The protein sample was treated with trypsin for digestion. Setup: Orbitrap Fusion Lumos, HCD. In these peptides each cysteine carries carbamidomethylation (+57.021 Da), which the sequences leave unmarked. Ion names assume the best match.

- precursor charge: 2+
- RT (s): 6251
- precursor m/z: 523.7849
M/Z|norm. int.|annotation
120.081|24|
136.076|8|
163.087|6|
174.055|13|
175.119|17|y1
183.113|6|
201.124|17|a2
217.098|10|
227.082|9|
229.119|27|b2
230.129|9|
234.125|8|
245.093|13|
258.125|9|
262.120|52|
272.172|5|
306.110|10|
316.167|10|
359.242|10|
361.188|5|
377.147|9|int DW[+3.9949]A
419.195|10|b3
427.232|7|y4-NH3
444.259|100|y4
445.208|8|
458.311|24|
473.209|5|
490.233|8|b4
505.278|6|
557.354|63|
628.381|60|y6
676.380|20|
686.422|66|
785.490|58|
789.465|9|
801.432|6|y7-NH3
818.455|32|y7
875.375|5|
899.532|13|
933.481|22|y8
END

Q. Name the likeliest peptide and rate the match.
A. LDW[+3.9949]ALPTAR, probability 0.90

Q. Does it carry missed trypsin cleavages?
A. No.

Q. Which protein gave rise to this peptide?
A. Probable voltage-dependent anion-selective channel (vdac-1, Q21752), residues 117 to 125.